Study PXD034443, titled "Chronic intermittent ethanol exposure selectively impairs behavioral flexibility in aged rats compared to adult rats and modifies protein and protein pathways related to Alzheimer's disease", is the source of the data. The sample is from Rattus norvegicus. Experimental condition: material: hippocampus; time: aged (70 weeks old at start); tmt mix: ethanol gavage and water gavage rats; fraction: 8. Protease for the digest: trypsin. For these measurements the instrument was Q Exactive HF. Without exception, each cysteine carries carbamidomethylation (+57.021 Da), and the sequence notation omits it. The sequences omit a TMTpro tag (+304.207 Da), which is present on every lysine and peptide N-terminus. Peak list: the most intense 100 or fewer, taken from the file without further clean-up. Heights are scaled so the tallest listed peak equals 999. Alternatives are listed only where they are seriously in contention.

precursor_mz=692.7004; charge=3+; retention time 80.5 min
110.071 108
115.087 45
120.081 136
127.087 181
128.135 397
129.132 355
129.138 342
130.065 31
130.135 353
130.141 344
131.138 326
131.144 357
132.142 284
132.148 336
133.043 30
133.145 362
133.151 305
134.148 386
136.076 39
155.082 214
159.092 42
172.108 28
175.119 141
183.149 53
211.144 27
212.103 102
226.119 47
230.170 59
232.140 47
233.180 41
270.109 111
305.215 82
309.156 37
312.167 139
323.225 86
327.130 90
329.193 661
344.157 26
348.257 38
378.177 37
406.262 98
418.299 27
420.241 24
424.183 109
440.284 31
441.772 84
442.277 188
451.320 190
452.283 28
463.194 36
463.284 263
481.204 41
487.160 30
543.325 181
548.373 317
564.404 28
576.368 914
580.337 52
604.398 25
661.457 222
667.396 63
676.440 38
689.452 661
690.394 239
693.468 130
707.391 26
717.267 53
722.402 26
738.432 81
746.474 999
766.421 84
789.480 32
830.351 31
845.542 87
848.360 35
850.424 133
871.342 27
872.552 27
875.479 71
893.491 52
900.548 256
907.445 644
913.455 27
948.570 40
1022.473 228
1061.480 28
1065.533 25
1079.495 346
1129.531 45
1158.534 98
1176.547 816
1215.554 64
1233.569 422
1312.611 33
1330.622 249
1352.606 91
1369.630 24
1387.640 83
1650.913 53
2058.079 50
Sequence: TGLLGPGPGDGCFTLPGR
Match confidence: 99%
Mods: only the fixed ones
Elemental formula: C85[13C]7H147N23[15N]2O27S
Calculated monoisotopic mass: 2075.0795 Da
Intensity explained: 86%
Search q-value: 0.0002
Stretches of unproven order: none
Peak labels: 746.474 b5, 576.368 b3, 1176.547 y11, 329.193 y3, 689.452 b4, 907.445 y8, 1233.569 y12, 128.135 reporter ion, 134.148 reporter ion, 133.145 reporter ion, 131.144 reporter ion, 129.132 reporter ion, 130.135 reporter ion, 1079.495 y10, 130.141 reporter ion, 129.138 reporter ion, 132.148 reporter ion, 131.138 reporter ion, 548.373 a3, 133.151 reporter ion, 132.142 reporter ion, 463.284 b2, 900.548 b7, 1330.622 y13, 690.394 y6, 1022.473 y9, 661.457 a4, 155.082 internal GP, 442.277 y4, 127.087 internal GP-CO, 543.325 y5, 175.119 y1, 312.167 y3-NH3, 120.081 Imm-F, 850.424 y7, 270.109 internal PGD, 424.183 internal PGPGD, 212.103 internal GPG, 1158.534 y11-H2O, 406.262 b1, 327.130 internal GPGD, 1387.640 y14, 305.215 tag ion, 1215.554 y12-H2O, 183.149 internal LP-CO, 232.140 y2, 481.204 internal PGPGDG, 309.156 internal GPGP, 1312.611 y13-H2O, 487.160 internal PGDGC, 133.043 Imm-C(cam), 1061.480 y10-H2O, 211.144 internal LP, 872.552 a7, 1369.630 y14-H2O